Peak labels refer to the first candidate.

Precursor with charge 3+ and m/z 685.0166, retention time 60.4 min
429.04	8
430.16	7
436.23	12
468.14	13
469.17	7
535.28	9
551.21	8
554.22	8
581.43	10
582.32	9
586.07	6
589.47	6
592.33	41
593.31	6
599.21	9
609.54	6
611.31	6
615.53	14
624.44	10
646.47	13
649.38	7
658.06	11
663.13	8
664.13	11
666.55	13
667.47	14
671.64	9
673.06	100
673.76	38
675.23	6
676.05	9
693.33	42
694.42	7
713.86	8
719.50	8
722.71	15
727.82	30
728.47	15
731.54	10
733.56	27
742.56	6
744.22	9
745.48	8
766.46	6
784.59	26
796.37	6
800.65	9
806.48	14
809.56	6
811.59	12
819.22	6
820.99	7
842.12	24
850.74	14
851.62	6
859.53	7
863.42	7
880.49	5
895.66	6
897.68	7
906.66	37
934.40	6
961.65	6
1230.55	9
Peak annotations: y6+ = 693.33, y5+ = 592.33, y15++ = 906.66, y12++ = 727.82, y13++ = 784.59, y14++ = 842.12, b10-H2O++ = 615.53, y7+ = 806.48, b4-H2O+ or y8++ = 468.14, y11++ = 646.47, y3+ = 436.23, b12++ = 731.54, b10++ = 624.44, b14-H2O++ = 800.65, y4+ = 535.28, b5+ = 599.21, y6+ isotope = 694.42, y8+ = 934.40, b14++ = 809.56, y10++ = 589.47, y5+ isotope = 593.31
Putative IDs:
1. QLEDIYNKDQLTGVFNR: 0.99
Elemental formula: C90H141N25O30 | Mass error: +0.2 ppm | Explained intensity: 41% | Bond coverage: 12 of 16 | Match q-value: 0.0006 | Species: Butyrivibrio fibrisolvens | Neutral mass: 2052.028 Da | Order taken from the database: Q1-L2, K8-D9, F15-R17

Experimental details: Experimental condition: medium: YCFA medium. The sample was digested using trypsin. These are CID spectra. Fragment m/z values are accurate only to about 0.5.